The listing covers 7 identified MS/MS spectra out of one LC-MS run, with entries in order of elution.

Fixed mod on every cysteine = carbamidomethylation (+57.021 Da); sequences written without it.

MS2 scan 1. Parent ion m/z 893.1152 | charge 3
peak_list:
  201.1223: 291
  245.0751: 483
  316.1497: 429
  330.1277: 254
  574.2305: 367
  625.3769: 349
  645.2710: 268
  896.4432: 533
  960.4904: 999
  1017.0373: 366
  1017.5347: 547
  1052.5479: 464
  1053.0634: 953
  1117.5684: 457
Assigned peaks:
mz,ion
625.38,y5
896.44,y14^2
960.49,y15^2
1017.04,y16^2
1052.55,y17^2
201.12,b2
316.15,b3
574.23,b5
645.27,b6
245.08,int. DE
330.13,int. EEA
1017.53,y16^2 isotope
What it could be:
* SLDEEAIKEDNSIHWERPQKPR (high, 90%)

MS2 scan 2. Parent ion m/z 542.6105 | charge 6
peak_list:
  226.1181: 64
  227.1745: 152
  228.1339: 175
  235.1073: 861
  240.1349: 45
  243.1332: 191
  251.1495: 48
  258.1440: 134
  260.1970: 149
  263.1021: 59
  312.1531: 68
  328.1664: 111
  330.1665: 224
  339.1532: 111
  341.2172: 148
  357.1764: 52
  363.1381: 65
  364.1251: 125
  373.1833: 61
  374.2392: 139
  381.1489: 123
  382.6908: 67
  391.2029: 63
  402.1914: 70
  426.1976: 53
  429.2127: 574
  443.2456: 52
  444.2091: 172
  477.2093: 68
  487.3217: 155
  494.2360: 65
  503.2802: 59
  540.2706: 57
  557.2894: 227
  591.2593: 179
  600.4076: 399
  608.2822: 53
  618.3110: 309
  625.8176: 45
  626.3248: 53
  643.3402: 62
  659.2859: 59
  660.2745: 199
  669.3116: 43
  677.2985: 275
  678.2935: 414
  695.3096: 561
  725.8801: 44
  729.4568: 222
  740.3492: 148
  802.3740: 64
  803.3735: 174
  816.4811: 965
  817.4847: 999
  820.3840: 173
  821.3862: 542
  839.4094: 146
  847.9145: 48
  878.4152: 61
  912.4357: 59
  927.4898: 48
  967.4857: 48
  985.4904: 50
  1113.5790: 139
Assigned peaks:
mz,ion
374.24,y3
643.34,y6
1113.58,y9
557.29,y9^2
625.82,y10^2
725.88,y12^2
847.91,y14^2
912.44,y15^2
330.17,b3
443.25,b4
258.14,y2-NH3
839.41,y14-NH3^2
967.49,y16-H2O^2
312.15,b3-H2O
626.32,y10^2 isotope
What it could be:
* SELLESLNKDAVKEEDSLHWQRPGDVQK (high, 90%)

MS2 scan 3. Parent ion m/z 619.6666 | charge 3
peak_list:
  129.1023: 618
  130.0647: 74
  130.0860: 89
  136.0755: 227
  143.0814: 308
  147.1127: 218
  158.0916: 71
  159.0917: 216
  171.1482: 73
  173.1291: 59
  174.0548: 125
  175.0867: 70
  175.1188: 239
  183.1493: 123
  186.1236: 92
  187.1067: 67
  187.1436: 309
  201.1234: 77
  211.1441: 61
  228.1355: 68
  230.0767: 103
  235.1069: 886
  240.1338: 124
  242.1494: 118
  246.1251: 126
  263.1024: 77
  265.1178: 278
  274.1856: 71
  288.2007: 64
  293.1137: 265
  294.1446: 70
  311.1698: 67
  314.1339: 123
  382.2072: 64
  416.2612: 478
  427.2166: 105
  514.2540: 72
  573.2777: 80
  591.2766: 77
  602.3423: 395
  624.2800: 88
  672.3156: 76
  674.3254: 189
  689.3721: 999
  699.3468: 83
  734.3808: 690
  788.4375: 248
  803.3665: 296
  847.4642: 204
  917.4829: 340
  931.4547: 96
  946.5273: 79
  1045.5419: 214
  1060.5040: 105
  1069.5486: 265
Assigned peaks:
mz,ion
175.12,y1
416.26,y4
602.34,y5
689.37,y6
788.44,y7
917.48,y8
1045.54,y9
186.12,b2
1069.55,b10
158.09,y1-NH3
242.15,int. GLA
314.13,int. PTD
427.22,int. PTDL
514.25,int. PTDLS
159.09,imm W
What it could be:
* GKPTDLSIQEVSWGLAR (very high, 99%)

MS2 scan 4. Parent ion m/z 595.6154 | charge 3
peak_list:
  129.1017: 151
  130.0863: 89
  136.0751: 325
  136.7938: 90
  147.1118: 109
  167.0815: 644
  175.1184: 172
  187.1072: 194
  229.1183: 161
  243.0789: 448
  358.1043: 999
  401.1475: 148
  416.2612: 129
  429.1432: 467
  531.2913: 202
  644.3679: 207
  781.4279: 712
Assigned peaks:
mz,ion
175.12,y1
416.26,y3
531.29,y4
644.37,y5
781.43,y6
243.08,b2
358.10,b3
429.14,b4
401.15,a4
229.12,int. ID
What it could be:
* [Gln->pyro-Glu]-QMDAIDVTM[Oxidation]HLDQLR (very high, 99%)

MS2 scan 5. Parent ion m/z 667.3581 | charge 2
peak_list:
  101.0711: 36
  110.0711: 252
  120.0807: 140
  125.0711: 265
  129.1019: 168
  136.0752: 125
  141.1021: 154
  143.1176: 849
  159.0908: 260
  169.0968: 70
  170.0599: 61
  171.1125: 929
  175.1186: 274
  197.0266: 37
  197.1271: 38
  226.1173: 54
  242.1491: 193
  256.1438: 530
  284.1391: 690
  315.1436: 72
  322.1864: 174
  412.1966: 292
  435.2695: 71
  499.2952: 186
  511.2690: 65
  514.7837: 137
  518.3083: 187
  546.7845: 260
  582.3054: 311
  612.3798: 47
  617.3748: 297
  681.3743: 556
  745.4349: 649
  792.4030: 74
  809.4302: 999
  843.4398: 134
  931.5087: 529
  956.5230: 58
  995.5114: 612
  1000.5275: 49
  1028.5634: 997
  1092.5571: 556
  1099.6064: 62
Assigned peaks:
mz,ion
175.12,y1
322.19,y2
435.27,y3
582.31,y4
681.37,y5
809.43,y6
995.51,y7
1092.56,y8
546.78,y8^2
171.11,b2
242.15,b3
518.31,y4-CH4SO
617.37,y5-CH4SO
745.43,y6-CH4SO
792.40,y6-NH3
931.51,y7-CH4SO
1028.56,y8-CH4SO
514.78,y8-CH4SO^2
1099.61,y9-CH4SO
143.12,a2
141.10,int. AP-CO
169.10,int. AP
256.14,int. PW-CO
284.14,int. PW
315.14,int. WQ
412.20,int. PWQ
101.07,imm Q
120.08,imm F
159.09,imm W
What it could be:
* GIAPWQVM[Oxidation]LFR (very high, 99%)

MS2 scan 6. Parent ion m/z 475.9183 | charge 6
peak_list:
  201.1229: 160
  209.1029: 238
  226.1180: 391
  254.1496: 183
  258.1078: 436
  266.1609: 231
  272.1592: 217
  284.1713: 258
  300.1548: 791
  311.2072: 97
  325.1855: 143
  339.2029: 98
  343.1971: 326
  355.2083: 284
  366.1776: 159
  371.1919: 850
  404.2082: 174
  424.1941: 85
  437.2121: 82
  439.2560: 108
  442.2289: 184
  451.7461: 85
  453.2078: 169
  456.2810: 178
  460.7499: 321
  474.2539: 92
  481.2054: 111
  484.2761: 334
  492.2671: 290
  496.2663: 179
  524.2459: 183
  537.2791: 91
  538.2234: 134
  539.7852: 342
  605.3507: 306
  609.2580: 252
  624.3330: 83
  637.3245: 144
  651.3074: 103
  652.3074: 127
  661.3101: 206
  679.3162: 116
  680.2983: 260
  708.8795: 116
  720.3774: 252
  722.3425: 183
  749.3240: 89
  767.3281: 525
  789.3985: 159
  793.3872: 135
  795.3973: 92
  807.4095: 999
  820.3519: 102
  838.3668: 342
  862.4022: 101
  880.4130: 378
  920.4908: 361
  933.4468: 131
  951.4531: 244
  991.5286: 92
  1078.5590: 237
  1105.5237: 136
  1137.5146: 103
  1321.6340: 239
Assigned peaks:
mz,ion
284.17,y2
355.21,y3
492.27,y4
605.35,y5
720.38,y6
807.41,y7
404.21,y7^2
920.49,y8
460.75,y8^2
991.53,y9
496.27,y9^2
1078.56,y10
539.79,y10^2
708.88,y14^2
300.15,b3
371.19,b4
484.28,b5
1321.63,b14
266.16,y2-H2O
474.25,y4-H2O
789.40,y7-H2O
451.75,y8-H2O^2
624.33,b7-H2O
272.16,a3
343.20,a4
456.28,a5
201.12,int. LS
209.10,int. HA
226.12,int. PGA
258.11,int. ADA
339.20,int. LPGA
366.18,int. HLD
437.21,int. DLHA
453.21,int. SDLH
481.21,int. HLDD
What it could be:
* IADALASAAGHLDDLPGALSALSDLHAHK (very high, 99%)

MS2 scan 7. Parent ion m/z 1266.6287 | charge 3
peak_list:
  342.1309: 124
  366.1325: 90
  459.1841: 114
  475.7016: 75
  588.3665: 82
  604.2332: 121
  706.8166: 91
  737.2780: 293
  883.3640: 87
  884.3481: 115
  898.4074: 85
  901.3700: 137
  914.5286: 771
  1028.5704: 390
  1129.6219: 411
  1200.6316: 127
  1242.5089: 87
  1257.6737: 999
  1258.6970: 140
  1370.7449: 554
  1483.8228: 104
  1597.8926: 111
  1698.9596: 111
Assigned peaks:
mz,ion
588.37,y5
914.53,y8
1028.57,y9
1129.62,y10
1257.67,y12
1370.74,y13
1483.82,y14
1597.89,y15
1698.96,y16
901.37,b7
1242.51,b10
459.18,b4-NH3
737.28,b6-NH3
883.36,b7-H2O
884.35,b7-NH3
342.13,int. PED
What it could be:
* QPYSYDFPEDVASALDTSLTNLLGATNPTQNLLTK (high, 90%)

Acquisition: The proteins had been digested by trypsin. Instrument used: Q Exactive Plus.